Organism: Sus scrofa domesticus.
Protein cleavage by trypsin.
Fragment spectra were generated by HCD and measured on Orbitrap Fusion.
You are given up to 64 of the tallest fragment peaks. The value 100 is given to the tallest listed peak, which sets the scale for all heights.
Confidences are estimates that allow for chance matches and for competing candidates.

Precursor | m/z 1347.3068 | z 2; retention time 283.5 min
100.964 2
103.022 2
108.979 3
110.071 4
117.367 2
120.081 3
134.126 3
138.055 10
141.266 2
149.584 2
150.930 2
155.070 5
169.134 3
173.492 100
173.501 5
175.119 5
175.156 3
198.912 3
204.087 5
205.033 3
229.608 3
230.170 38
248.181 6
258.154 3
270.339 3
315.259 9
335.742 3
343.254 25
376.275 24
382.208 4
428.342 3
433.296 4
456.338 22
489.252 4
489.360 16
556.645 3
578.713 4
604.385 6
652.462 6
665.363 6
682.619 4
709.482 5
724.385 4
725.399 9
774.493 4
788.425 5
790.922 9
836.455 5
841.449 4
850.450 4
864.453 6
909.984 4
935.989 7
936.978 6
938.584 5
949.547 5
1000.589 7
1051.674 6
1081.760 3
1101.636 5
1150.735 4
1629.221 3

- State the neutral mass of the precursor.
  (m/z − 1.00728) × 2 = 2692.599 Da.

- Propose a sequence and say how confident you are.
  - (tmt)-LLPVGQTIVVTIETPEGIDIK(tmt), probability 0.99

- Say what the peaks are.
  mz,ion
230.170,intact tag
315.259,a1
343.254,b1
376.275,y1
382.208,internal PVGQ
428.342,a2
456.338,b2
489.360,y2
604.385,y3
652.462,b4
709.482,b5
774.493,y5
938.584,b7
1000.589,y7
1051.674,b8
1101.636,y8
1150.735,b9

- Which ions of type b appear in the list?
  b1, b2, b4, b5, b7, b8 and b9.

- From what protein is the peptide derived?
  Complement C3 (C3, P01025), residues 155 to 175 (not unique: other genes encoding it, 2).